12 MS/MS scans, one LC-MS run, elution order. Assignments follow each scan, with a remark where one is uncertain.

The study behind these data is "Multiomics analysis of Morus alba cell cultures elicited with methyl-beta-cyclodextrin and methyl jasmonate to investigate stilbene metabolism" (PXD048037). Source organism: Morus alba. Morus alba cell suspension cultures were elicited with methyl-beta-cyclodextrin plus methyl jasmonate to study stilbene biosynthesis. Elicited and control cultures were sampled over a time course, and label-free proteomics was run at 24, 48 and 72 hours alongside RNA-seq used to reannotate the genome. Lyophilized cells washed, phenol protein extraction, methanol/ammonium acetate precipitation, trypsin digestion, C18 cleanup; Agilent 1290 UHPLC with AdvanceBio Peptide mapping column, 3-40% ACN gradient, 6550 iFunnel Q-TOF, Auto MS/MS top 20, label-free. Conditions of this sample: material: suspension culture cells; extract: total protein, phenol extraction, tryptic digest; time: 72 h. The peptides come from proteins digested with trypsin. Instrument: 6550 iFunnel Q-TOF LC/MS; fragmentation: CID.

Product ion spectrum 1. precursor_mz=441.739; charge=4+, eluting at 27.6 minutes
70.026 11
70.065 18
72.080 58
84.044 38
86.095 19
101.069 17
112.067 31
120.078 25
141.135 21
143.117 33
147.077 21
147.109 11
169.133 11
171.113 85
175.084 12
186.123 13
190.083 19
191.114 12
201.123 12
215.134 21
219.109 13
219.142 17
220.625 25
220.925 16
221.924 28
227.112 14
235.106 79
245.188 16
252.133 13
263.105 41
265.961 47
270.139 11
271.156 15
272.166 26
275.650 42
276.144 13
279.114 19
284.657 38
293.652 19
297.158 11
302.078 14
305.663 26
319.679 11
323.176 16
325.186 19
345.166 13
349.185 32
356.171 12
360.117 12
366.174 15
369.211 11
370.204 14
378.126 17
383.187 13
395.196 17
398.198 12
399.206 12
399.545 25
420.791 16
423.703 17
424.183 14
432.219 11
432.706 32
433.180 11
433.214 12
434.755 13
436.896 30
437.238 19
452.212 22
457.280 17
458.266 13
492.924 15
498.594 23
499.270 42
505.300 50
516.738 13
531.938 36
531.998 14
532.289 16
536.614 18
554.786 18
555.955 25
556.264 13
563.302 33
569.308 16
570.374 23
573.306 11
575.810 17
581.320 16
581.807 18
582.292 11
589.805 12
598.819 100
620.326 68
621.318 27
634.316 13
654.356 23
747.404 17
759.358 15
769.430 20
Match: VATPAQAQEVHSELRK
ID confidence: strong, 90%
Identified fragments: 769.430 [y6+] | 434.755 [y7++] | 499.270 [y8++] | 563.302 [y9++] | 598.819 [y10++] | 399.545 [y10+++] | 171.113 [b2+] | 369.211 [b4+] | 554.786 [y9-NH3++] | 143.117 [a2+] | 437.238 [precursor-H2O++++] | 366.174 [internal EVH] | 70.065 [immonium P] | 72.080 [immonium V] | 84.044 [immonium E-H2O] | 86.095 [immonium L/I] | 101.069 [immonium Q]

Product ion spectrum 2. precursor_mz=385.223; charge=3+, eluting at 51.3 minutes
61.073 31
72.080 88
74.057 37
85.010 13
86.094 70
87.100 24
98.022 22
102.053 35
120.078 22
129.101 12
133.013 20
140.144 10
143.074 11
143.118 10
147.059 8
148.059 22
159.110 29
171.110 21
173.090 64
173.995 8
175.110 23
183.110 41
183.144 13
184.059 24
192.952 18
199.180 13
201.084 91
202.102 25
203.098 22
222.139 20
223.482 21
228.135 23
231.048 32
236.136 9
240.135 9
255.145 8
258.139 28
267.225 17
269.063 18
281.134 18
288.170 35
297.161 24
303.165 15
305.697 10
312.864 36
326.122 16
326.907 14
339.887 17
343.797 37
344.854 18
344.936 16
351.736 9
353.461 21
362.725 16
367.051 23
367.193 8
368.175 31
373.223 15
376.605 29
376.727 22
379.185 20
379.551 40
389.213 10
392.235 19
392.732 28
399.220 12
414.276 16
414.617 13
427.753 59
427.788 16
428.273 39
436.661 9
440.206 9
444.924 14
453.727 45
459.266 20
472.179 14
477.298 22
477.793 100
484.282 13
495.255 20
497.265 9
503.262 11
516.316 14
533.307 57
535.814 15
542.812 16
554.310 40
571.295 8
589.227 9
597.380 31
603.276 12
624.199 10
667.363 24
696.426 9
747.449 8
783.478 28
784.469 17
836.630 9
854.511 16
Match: AEVASVLSHLK
ID confidence: strong, 95%
Identified fragments: 484.282 [y4+] | 597.380 [y5+] | 696.426 [y6+] | 783.478 [y7+] | 392.235 [y7++] | 854.511 [y8+] | 427.753 [y8++] | 477.298 [y9++] | 201.084 [b2+] | 129.101 [y1-H2O+] | 533.307 [y10-NH3++] | 440.206 [b5-H2O+] | 173.090 [a2+] | 379.551 [precursor-NH3+++] | 72.080 [immonium V] | 86.094 [immonium L/I] | 102.053 [immonium E]

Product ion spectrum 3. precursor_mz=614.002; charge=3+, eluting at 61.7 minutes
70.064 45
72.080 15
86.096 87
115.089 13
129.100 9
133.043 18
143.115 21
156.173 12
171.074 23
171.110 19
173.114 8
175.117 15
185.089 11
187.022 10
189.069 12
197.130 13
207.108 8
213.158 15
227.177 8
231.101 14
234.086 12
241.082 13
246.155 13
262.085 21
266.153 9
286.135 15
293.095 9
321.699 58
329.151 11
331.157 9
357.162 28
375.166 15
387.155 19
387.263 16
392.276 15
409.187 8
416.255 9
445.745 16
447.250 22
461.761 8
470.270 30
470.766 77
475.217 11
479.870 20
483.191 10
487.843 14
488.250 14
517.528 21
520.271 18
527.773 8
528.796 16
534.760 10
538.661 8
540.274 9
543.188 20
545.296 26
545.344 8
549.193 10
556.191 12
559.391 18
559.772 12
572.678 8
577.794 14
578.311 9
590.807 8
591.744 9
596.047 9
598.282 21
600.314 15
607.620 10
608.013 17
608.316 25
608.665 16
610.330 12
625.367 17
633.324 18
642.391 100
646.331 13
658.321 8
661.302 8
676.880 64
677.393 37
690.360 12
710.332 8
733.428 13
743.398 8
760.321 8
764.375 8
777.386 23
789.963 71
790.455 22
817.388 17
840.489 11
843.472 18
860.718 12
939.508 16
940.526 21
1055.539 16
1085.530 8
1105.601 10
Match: C[+57.0215]TILPQEDKIPAIVSR
ID confidence: very strong, 99%
Identified fragments: 175.117 [y1+] | 545.344 [y5+] | 642.391 [y6+] | 321.699 [y6++] | 676.880 [y12++] | 733.428 [y13++] | 789.963 [y14++] | 840.489 [y15++] | 262.085 [b2+] | 375.166 [b3+] | 488.250 [b4+] | 1085.530 [b9+] | 625.367 [y6-NH3+] | 357.162 [b3-H2O+] | 534.760 [b9-NH3++] | 590.807 [b10-H2O++] | 133.043 [a1+] | 234.086 [a2+] | 598.282 [internal PQEDK] | 70.064 [immonium P] | 72.080 [immonium V] | 86.096 [immonium L/I]

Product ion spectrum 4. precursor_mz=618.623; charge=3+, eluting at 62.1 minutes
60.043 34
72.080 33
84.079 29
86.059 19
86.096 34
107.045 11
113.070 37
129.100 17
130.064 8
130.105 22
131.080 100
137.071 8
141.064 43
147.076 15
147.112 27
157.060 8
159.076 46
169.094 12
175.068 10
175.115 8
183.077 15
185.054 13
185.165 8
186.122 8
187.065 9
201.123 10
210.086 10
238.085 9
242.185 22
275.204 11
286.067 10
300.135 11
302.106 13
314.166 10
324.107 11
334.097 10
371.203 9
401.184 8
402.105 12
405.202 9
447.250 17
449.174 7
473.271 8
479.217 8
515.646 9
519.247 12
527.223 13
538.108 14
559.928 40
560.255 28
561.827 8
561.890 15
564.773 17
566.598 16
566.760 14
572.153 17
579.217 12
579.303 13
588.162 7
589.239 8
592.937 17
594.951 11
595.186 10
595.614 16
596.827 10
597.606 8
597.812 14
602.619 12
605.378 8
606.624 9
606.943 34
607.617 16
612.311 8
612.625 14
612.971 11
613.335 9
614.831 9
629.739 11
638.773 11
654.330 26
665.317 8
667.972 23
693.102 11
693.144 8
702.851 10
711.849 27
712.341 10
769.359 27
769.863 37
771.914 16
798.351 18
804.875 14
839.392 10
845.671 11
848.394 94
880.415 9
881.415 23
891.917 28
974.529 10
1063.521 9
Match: ASSADDDLKAWDADFVK
ID confidence: very strong, 99%
Identified fragments: 147.112 [y1+] | 579.303 [y5+] | 880.415 [y7+] | 596.827 [y10++] | 654.330 [y11++] | 711.849 [y12++] | 769.359 [y13++] | 804.875 [y14++] | 848.394 [y15++] | 891.917 [y16++] | 159.076 [b2+] | 702.851 [y12-H2O++] | 839.392 [y15-H2O++] | 141.064 [b2-H2O+] | 479.217 [b10-NH3++] | 131.080 [a2+] | 612.625 [precursor-H2O+++] | 60.043 [immonium S] | 72.080 [immonium V] | 86.096 [immonium L/I] | 769.863 [y13++ 13C]

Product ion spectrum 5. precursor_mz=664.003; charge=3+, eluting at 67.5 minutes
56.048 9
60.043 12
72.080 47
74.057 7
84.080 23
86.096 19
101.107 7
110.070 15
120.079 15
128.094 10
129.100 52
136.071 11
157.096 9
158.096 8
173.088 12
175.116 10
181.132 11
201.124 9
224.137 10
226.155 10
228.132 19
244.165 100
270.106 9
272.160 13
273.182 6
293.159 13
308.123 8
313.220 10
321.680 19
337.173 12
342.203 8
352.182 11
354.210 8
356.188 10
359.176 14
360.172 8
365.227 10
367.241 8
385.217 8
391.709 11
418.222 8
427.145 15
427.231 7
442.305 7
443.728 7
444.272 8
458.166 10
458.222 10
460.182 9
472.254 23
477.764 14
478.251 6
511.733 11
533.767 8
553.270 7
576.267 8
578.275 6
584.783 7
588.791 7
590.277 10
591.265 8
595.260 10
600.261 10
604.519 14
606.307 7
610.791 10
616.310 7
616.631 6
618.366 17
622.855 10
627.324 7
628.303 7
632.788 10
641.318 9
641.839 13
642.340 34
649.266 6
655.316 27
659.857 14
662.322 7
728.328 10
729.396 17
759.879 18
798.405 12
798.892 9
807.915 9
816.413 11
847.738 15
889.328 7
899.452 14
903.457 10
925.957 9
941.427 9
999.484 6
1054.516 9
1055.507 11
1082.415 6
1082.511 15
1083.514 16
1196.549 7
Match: GVAMLEASLTNSSSPLEQR
ID confidence: very strong, 99%
Identified fragments: 175.116 [y1+] | 321.680 [y5++] | 729.396 [y6+] | 816.413 [y7+] | 903.457 [y8+] | 616.310 [y11++] | 759.879 [y14++] | 157.096 [b2+] | 228.132 [b3+] | 359.176 [b4+] | 472.254 [b5+] | 356.188 [y6-H2O++] | 798.405 [y7-H2O+] | 999.484 [y9-H2O+] | 807.915 [y15-NH3++] | 129.100 [a2+] | 272.160 [internal ASL] | 60.043 [immonium S] | 72.080 [immonium V] | 86.096 [immonium L/I]

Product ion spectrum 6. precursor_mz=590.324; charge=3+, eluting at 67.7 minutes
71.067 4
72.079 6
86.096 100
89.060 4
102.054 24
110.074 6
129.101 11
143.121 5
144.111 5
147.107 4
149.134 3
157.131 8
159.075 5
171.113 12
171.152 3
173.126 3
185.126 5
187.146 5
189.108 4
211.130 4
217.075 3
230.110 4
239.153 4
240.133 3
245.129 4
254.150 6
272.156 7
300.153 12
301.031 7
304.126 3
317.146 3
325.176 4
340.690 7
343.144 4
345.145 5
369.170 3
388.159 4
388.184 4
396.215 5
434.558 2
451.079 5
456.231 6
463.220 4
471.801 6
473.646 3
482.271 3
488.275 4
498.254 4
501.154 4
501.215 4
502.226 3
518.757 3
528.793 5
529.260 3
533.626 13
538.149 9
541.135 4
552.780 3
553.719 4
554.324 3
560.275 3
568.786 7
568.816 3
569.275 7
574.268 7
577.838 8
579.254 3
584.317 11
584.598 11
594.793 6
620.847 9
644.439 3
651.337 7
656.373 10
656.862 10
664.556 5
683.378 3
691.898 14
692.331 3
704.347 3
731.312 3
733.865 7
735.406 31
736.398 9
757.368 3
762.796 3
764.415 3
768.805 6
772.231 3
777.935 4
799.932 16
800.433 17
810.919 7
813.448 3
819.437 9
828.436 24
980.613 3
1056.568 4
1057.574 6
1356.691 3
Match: LGESAAIAAIKEWGQPK
ID confidence: weak, 45%
Lower-ranked matches: LGESAAIAALKEWGQPK, weak, 45%
Identified fragments (first sequence): 1056.568 [y9+] | 528.793 [y9++] | 620.847 [y11++] | 656.373 [y12++] | 691.898 [y13++] | 735.406 [y14++] | 799.932 [y15++] | 828.436 [y16++] | 171.113 [b2+] | 300.153 [b3+] | 529.260 [b6+] | 129.101 [y1-H2O+] | 683.378 [y13-NH3++] | 819.437 [y16-H2O++] | 369.170 [b4-H2O+] | 568.816 [b12-H2O++] | 272.156 [a3+] | 584.317 [precursor-H2O+++] | 86.096 [immonium L/I] | 102.054 [immonium E] | 800.433 [y15++ 13C]

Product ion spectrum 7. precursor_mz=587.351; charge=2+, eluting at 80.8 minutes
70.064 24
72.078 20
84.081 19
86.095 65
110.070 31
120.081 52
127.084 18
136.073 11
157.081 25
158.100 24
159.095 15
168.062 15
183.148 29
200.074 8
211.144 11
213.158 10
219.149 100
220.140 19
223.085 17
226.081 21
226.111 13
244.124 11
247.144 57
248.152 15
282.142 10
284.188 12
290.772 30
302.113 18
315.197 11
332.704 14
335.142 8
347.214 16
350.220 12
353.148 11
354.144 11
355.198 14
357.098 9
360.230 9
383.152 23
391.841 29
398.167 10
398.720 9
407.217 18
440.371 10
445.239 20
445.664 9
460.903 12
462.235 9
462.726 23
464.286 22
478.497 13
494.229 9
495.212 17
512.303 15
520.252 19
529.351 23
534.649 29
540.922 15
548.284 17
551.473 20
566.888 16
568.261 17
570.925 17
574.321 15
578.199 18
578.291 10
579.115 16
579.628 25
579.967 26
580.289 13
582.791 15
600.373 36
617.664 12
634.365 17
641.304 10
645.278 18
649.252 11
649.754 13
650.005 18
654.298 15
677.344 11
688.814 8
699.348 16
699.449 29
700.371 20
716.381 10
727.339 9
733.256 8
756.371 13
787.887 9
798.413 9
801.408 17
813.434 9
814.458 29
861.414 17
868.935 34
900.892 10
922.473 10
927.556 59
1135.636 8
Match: FVLDVALLQR
ID confidence: very strong, 98%
Identified fragments: 529.351 [y4+] | 600.373 [y5+] | 699.449 [y6+] | 927.556 [y8+] | 464.286 [y8++] | 247.144 [b2+] | 360.230 [b3+] | 574.321 [b5+] | 219.149 [a2+] | 72.078 [immonium V] | 86.095 [immonium L/I] | 120.081 [immonium F]

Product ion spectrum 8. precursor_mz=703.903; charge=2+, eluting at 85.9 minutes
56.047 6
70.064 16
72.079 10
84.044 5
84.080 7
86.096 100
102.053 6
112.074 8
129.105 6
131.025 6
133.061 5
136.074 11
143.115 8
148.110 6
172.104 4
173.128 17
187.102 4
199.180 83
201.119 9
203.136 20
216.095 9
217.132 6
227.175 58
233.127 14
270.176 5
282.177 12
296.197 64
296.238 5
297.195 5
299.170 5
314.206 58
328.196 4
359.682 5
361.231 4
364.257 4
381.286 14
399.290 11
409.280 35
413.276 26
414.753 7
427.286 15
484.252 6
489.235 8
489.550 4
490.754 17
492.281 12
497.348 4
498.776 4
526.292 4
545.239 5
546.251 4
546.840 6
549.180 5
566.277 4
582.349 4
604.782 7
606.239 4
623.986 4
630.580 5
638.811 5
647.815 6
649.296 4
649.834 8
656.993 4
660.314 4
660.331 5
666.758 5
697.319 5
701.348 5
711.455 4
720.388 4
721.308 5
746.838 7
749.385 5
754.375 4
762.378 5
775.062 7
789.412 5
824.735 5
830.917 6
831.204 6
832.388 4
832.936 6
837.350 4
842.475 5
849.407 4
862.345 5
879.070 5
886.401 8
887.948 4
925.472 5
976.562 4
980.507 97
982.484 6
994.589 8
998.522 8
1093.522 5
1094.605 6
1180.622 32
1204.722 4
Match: LISIPYVEMTLK
ID confidence: strong, 90%
Identified fragments: 492.281 [y4+] | 720.388 [y6+] | 980.507 [y8+] | 490.754 [y8++] | 1180.622 [y10+] | 227.175 [b2+] | 314.206 [b3+] | 427.286 [b4+] | 296.197 [b3-H2O+] | 409.280 [b4-H2O+] | 199.180 [a2+] | 489.235 [internal PYVE] | 70.064 [immonium P] | 72.079 [immonium V] | 84.044 [immonium E-H2O] | 84.080 [immonium K-NH3] | 86.096 [immonium L/I] | 102.053 [immonium E] | 136.074 [immonium Y]

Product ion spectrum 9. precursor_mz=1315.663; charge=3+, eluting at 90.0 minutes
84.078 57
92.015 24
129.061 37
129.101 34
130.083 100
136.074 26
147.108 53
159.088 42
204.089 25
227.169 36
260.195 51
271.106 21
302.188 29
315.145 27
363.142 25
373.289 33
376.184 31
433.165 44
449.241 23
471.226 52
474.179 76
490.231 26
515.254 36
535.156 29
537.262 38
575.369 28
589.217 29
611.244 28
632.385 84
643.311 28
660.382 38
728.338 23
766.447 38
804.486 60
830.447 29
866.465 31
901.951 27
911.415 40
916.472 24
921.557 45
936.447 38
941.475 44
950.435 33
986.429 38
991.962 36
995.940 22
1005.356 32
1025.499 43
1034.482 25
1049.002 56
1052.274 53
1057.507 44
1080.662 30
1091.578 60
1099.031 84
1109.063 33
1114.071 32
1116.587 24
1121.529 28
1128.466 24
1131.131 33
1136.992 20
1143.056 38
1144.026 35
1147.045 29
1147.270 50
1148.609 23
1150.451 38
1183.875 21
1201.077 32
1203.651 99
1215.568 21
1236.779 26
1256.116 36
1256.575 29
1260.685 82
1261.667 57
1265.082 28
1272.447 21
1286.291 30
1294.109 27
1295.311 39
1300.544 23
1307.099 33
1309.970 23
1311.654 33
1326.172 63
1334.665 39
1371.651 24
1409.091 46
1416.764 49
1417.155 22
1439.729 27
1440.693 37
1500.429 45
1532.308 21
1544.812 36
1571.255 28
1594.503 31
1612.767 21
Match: ILVAGSHADNLGYQC[+57.0215]GGWTITWQGVGGNDITAGTTILK
ID confidence: strong, 90%
Identified fragments: 260.195 [y2+] | 575.369 [y5+] | 632.385 [y6+] | 804.486 [y8+] | 1203.651 [y12+] | 1260.685 [y13+] | 1416.764 [y15+] | 1544.812 [y16+] | 916.472 [y18++] | 1116.587 [y21++] | 1091.578 [b11+] | 1148.609 [b12+] | 1311.654 [b13+] | 1439.729 [b14+] | 950.435 [b18++] | 1057.507 [b20++] | 1201.077 [b22++] | 1265.082 [b23++] | 1371.651 [b26++] | 1571.255 [b30++] | 129.101 [y1-H2O+] | 660.382 [b7-H2O+] | 991.962 [b19-H2O++] | 1049.002 [b20-NH3++] | 1099.031 [b21-H2O++] | 1256.116 [b23-H2O++] | 1256.575 [b23-NH3++] | 1612.767 [b31-H2O++] | 1309.970 [precursor-NH3+++] | 136.074 [immonium Y] | 159.088 [immonium W]

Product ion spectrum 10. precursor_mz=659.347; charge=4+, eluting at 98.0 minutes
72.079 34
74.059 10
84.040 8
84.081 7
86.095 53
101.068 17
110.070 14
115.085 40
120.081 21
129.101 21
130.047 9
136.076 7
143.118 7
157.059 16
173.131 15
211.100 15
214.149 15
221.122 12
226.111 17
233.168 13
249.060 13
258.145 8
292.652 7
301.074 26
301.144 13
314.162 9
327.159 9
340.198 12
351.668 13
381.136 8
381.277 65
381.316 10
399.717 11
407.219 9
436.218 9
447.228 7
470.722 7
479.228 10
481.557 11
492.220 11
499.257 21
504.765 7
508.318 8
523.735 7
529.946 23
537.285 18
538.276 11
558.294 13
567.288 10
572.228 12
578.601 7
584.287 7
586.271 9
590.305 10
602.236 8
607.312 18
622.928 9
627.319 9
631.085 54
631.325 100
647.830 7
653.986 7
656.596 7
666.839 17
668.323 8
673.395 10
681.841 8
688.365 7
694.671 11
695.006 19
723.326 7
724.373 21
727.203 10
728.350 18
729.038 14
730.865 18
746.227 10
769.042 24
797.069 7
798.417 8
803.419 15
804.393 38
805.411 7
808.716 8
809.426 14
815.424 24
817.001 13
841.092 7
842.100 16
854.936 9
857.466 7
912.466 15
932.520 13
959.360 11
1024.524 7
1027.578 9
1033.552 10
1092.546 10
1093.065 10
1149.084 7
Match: IPQLTFDLVFEKEFELTHNWK
ID confidence: strong, 90%
Identified fragments: 74.059 [y1++] | 447.228 [y3+] | 584.287 [y4+] | 292.652 [y4++] | 798.417 [y6+] | 399.717 [y6++] | 730.865 [y11++] | 804.393 [y12++] | 607.312 [y14+++] | 694.671 [y16+++] | 728.350 [y17+++] | 841.092 [y20+++] | 815.424 [b7+] | 1027.578 [b9+] | 129.101 [y1-H2O+] | 668.323 [y5-NH3+] | 72.079 [immonium V] | 84.081 [immonium K-NH3] | 86.095 [immonium L/I] | 110.070 [immonium H] | 120.081 [immonium F] | 695.006 [y16+++ 13C]

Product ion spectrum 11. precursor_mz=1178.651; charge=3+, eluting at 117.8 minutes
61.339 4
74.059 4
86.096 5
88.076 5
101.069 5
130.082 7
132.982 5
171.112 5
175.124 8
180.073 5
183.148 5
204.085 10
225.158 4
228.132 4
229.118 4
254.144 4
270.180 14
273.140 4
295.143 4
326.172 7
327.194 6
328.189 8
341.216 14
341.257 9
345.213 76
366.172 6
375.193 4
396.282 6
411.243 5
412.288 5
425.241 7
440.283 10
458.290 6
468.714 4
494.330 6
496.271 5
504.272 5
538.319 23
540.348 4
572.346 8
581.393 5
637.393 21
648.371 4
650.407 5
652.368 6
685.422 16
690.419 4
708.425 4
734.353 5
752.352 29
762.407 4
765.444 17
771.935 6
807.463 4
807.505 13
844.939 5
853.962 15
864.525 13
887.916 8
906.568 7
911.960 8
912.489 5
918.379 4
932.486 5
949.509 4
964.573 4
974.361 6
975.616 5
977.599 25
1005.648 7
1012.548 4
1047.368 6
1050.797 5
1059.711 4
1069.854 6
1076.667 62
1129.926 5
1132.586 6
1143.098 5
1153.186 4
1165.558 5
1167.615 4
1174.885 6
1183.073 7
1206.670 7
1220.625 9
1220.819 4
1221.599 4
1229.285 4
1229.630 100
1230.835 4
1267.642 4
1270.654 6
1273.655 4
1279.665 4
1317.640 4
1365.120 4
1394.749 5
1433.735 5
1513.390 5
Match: VGLVAPIDVIVPPGNTGLDPSQTSFFQVLNIPTK
ID confidence: strong, 90%
Identified fragments: 74.059 [y1++] | 345.213 [y3+] | 458.290 [y4+] | 572.346 [y5+] | 685.422 [y6+] | 1206.670 [y10+] | 1394.749 [y12+] | 853.962 [y15++] | 1132.586 [y21++] | 1229.630 [y23++] | 270.180 [b3+] | 440.283 [b5+] | 765.444 [b8+] | 864.525 [b9+] | 977.599 [b10+] | 1076.667 [b11+] | 328.189 [y3-NH3+] | 844.939 [y15-H2O++] | 1220.625 [y23-H2O++] | 1270.654 [y24-NH3++] | 1433.735 [y27-H2O++] | 412.288 [a5+] | 171.112 [internal GL] | 228.132 [internal QV] | 229.118 [internal ID] | 295.143 [internal FF] | 326.172 [internal PID] | 341.216 [internal QVL] | 538.319 [internal PIDVI] | 637.393 [internal PIDVIV] | 86.096 [immonium L/I]

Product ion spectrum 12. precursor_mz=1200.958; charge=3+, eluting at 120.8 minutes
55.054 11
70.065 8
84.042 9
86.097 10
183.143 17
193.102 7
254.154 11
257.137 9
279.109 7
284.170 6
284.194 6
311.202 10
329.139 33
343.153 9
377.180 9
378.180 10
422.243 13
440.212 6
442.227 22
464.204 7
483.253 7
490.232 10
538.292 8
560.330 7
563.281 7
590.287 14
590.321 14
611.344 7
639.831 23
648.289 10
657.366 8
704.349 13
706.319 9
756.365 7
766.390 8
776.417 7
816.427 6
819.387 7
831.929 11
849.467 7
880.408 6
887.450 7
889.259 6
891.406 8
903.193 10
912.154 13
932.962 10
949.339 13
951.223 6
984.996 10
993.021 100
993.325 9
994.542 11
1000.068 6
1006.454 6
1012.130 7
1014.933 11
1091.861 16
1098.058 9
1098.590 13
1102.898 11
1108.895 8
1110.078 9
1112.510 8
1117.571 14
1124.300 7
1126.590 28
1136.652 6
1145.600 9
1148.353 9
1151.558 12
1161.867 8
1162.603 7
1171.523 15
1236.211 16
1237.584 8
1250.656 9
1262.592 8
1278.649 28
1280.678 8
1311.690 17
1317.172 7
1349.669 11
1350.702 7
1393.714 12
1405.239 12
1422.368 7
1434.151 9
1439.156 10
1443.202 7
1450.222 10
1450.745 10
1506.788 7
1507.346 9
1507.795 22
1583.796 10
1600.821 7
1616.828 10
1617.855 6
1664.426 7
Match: VNDLFLNYADLAGPIPPQVGDLPYLETLMFHK
ID confidence: strong, 90%
Identified fragments: 284.170 [y2+] | 776.417 [y6+] | 639.831 [y10++] | 1506.788 [y12+] | 831.929 [y14++] | 993.021 [y17++] | 1126.590 [y20++] | 1311.690 [y24++] | 1450.222 [y26++] | 329.139 [b3+] | 442.227 [b4+] | 816.427 [b7+] | 1278.649 [b11+] | 1349.669 [b12+] | 1616.828 [b15+] | 887.450 [y7-H2O+] | 1117.571 [y20-H2O++] | 490.232 [internal NDLF] | 70.065 [immonium P] | 86.097 [immonium L/I]